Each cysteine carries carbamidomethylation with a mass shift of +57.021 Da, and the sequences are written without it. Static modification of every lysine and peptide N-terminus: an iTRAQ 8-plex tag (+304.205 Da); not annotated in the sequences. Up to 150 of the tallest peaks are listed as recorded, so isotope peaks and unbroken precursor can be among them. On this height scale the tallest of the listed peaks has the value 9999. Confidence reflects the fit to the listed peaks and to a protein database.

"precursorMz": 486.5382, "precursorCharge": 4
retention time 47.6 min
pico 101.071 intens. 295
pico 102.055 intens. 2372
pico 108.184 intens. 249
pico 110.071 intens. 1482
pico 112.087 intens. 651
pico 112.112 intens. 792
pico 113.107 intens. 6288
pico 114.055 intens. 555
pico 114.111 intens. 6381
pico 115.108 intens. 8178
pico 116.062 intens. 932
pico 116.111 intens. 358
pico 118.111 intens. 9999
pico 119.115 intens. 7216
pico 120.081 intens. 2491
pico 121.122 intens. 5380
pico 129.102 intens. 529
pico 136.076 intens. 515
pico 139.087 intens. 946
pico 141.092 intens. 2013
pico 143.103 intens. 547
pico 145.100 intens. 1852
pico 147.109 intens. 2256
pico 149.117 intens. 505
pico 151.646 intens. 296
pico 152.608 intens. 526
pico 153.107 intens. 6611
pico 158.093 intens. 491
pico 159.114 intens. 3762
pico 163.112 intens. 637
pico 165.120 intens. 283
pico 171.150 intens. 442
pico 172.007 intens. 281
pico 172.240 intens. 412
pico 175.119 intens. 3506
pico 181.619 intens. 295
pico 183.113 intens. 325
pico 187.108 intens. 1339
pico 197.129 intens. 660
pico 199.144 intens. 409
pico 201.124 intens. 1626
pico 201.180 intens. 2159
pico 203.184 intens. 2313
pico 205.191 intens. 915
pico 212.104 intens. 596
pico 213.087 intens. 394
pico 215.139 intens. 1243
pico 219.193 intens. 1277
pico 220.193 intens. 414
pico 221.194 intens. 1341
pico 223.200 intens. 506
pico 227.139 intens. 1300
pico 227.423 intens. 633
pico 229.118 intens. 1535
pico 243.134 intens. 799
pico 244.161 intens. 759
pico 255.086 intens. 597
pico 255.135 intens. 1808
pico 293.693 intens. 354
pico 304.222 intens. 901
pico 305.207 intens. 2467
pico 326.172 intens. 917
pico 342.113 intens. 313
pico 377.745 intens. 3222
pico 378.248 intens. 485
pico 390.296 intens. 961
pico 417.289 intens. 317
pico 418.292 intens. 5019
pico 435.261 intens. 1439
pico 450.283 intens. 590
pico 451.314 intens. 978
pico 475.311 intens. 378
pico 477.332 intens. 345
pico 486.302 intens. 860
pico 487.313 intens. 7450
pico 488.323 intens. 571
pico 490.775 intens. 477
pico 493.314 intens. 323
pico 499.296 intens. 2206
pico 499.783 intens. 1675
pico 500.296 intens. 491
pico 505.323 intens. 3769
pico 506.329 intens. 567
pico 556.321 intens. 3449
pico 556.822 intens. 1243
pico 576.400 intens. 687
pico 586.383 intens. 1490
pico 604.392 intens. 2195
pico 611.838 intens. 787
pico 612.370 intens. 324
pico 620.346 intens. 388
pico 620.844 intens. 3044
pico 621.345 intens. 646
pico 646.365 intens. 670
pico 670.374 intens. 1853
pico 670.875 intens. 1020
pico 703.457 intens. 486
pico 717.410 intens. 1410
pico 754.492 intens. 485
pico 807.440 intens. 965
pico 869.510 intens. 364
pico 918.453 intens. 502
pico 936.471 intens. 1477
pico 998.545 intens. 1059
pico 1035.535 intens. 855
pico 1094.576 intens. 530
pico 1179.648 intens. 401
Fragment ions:
- imm(E), 102.06
- imm(R-NH3), 112.09
- reporter ion, 113.11
- reporter ion, 114.11
- reporter ion, 115.11
- reporter ion, 116.11
- reporter ion, 118.11
- reporter ion, 119.12
- reporter ion, 121.12
- y1-NH3, 158.09
- y1, 175.12
- y3^2+, 377.75
- y3^2+ iso1, 378.25
- a1, 390.30
- b1, 418.29
- y4^2+, 435.26
- a2, 477.33
- y5-H2O^2+, 490.78
- y5^2+, 499.78
- b2, 505.32
- b2 iso1, 506.33
- y6^2+, 556.32
- y6^2+ iso1, 556.82
- a3, 576.40
- b3-H2O, 586.38
- b3, 604.39
- y7-H2O^2+, 611.84
- y7^2+, 620.84
- y7^2+ iso1, 621.35
- y8^2+, 670.37
- y8^2+ iso1, 670.88
- b4, 703.46
- y3, 754.49
- y4, 869.51
- y5, 998.55
Matches:
#1 ISVVELEDFKR (0.99)
Modified residues: only the fixed ones; Elemental formula: C74[13C]14H147N21[15N]2O25; Calculated mass: 1942.1349 Da; Bonds covered: 9 of 10; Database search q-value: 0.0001; Measured neutral mass: 1942.124 Da; Residues whose order the peaks leave open: F9-K10

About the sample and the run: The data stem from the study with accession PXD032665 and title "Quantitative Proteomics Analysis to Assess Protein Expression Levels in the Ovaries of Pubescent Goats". The sample was obtained from Capra hircus. Sample conditions: strain: Anhui white goat; material: ovary; itraq mix: prepubertal and pubertal ovaries. The protein sample was treated with trypsin for digestion. The experiment used Q Exactive HF as its mass spectrometer.